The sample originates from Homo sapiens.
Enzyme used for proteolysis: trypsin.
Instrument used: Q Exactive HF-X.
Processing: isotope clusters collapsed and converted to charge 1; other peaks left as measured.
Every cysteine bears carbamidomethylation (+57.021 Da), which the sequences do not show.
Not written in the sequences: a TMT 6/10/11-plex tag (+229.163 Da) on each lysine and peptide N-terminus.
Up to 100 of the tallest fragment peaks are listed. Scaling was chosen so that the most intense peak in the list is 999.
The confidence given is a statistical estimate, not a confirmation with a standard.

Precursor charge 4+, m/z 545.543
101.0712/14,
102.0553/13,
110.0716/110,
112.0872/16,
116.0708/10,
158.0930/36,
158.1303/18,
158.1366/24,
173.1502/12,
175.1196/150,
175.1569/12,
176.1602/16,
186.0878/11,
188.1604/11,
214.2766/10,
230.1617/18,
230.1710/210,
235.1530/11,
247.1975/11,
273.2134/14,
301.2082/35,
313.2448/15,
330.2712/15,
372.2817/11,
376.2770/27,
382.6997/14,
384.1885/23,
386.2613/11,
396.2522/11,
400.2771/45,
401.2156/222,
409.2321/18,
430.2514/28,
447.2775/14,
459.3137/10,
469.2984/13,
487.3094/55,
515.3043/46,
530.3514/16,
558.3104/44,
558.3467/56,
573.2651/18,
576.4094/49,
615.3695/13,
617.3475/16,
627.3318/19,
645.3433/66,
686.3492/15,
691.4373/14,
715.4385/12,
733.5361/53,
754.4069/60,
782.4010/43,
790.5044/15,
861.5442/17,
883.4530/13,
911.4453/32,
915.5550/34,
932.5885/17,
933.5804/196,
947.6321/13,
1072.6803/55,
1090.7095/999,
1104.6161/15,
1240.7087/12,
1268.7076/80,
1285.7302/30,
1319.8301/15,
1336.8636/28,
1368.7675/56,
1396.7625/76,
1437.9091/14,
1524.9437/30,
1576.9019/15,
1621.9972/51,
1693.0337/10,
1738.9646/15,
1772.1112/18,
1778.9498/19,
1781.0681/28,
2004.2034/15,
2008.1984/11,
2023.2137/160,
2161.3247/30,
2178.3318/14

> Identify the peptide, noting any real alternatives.
1) AEQSHEKQPLGDPER (0.99)

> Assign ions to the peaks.
401.2156 = y3; 230.1710 = tag ion; 175.1196 = y1; 110.0716 = imm. H; 1268.7076 = b7; 1396.7625 = b8; 645.3433 = b4; 754.4069 = a5; 1368.7675 = a8; 558.3104 = b3; 782.4010 = b5; 158.0930 = y1-NH3; 301.2082 = b1; 911.4453 = b6; 430.2514 = b2; 384.1885 = y3-NH3; 627.3318 = b4-H2O; 1778.9498 = b12; 573.2651 = y5; 617.3475 = a4; 112.0872 = imm. R-NH3; 686.3492 = y6; 382.6997 = b5-H2O^2; 101.0712 = imm. Q; 273.2134 = a1; 883.4530 = a6; 102.0553 = imm. E; 615.3695 = internal EKQ; 1240.7087 = a7

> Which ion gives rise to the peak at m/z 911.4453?
m/z: 911.4453 | Ion: b6 | Description: the first 6 residues (AEQSHE), charge 1+

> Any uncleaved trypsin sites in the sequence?
1 missed: after K7.

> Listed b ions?
b1, b2, b3, b4, b5, b6, b7, b8 and b12.

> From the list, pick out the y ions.
y1, y3, y5 and y6.